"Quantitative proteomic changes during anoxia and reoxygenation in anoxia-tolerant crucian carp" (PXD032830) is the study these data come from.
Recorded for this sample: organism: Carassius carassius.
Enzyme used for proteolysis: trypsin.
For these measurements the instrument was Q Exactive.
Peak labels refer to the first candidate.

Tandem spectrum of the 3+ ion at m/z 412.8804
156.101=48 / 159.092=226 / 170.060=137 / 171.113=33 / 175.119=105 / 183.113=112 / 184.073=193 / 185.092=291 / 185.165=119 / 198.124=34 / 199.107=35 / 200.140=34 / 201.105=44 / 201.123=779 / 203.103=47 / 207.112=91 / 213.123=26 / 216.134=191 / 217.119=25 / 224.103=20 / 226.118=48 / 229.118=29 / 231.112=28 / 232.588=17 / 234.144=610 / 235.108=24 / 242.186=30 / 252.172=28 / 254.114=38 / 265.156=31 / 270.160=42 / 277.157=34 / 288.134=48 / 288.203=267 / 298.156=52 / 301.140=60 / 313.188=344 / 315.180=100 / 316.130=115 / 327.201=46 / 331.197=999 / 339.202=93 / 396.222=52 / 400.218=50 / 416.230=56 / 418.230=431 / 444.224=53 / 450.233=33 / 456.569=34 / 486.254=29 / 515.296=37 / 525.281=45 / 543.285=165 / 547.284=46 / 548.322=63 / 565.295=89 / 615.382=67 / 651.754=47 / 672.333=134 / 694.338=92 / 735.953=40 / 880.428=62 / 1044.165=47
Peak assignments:
| m/z | ion |
|---|---|
| 159.092 | imm. W |
| 185.092 | int SP |
| 201.105 | y4-NH3^2 |
| 201.123 | a2 |
| 207.112 | int FS-CO |
| 216.134 | y2-H2O |
| 217.119 | y2-NH3 |
| 229.118 | b2 |
| 234.144 | y2 |
| 235.108 | int FS |
| 242.186 | int LK |
| 288.134 | int WE-CO |
| 313.188 | y3-H2O |
| 315.180 | int KW |
| 316.130 | int WE |
| 331.197 | y3 |
| 339.202 | b3-H2O |
| 400.218 | y4-H2O |
| 418.230 | y4 |
| 444.224 | int KWE |
| 515.296 | a4 |
| 525.281 | b4-H2O |
| 543.285 | b4 |
| 547.284 | y5-H2O |
| 565.295 | y5 |
| 672.333 | b5 |
| 694.338 | y6 |
| 880.428 | y7 |
Suggested sequence: DLKWEFSPSK - 99%
Modifications: none
Formula: C58H85N13O17
Mass error: +0.6 ppm
Intensity explained: 71%
Cleavages seen: 7 of 9
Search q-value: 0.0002
Neutral mass: 1235.619 Da
Stretches of unproven order: D1-L2, S9-K10